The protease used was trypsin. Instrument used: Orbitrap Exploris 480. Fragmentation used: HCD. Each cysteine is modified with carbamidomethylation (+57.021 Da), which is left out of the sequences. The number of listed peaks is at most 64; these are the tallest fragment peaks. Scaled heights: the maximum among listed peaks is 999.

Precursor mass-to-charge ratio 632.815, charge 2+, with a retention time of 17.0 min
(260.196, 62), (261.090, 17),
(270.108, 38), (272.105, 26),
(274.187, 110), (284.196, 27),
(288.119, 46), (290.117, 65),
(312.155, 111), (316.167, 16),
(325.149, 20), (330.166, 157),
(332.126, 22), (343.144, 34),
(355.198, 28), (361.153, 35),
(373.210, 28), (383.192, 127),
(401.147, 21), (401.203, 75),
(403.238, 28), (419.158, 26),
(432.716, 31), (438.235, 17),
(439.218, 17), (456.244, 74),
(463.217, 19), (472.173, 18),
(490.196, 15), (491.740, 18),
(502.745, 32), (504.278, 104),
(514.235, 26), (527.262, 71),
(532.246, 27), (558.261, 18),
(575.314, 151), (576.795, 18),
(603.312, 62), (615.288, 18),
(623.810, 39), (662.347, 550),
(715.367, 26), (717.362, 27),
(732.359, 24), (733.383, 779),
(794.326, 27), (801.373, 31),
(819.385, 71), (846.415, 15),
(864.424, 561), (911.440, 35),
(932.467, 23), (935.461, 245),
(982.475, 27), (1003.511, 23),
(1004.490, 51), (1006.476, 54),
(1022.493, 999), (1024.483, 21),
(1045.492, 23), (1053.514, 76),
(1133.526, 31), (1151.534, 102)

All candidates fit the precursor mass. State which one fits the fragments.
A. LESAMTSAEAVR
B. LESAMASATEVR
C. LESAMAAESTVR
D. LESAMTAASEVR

Answer: B

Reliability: very high, 99%
Fragment assignments: {"274.187": "y2", "504.278": "y4", "575.314": "y5", "662.347": "y6", "733.383": "y7", "864.424": "y8", "432.716": "y8(2+)", "935.461": "y9", "1022.493": "y10", "1151.534": "y11", "330.166": "b3", "401.203": "b4", "532.246": "b5", "715.367": "y7-H2O", "846.415": "y8-H2O", "1004.490": "y10-H2O", "502.745": "y10-H2O(2+)", "1133.526": "y11-H2O", "312.155": "b3-H2O", "383.192": "b4-H2O", "514.235": "b5-H2O", "373.210": "a4", "623.810": "parent-H2O(2+)", "270.108": "int(ESA-H2O)", "272.105": "int(SAM-H2O)", "288.119": "int(ESA)", "290.117": "int(SAM)", "361.153": "int(SAMA)", "419.158": "int(ESAM)"}
Further peaks fit a co-eluting peptide: LVAAGHNPMDIK (2+, m/z 633.34): y2 260.196, b3 284.196, y6 717.362, y8 911.440, y9 982.475, b10 1006.476, y10 1053.514